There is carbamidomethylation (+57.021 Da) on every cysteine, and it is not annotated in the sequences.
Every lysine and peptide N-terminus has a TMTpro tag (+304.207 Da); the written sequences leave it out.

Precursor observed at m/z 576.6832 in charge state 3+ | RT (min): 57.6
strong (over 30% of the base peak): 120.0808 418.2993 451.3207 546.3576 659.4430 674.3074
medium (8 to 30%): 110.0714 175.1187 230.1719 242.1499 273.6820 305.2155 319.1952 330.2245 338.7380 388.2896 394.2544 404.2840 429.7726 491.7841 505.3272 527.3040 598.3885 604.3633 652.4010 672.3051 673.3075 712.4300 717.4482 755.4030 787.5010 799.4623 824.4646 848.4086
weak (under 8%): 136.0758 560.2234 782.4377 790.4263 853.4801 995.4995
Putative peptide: LQLQAASNFK, 99%
Modifications: only the fixed ones; Elemental formula: C66[13C]14H132N16[15N]4O21; Share of listed intensity explained: 53%; Bond coverage: 8 of 9; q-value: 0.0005; Observed mass: 1727.028 Da; Cleavage: one end was not made by the enzyme; Order not fixed by the main ion series: none
Fragment assignments: y1 451.3207, y2 598.3885, y3 712.4300, y4 799.4623, b1 418.2993, b2 546.3576, b3 659.4430, b4 787.5010, y4-NH3 782.4377, y5-NH3 853.4801, internal QL 242.1499, F immonium 120.0808, cleaved tag 305.2155

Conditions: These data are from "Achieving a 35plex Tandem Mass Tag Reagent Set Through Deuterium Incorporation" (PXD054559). Material from Homo sapiens was analysed. Sample details: material: cells. Cleaved with trypsin. Fragmentation was done with HCD.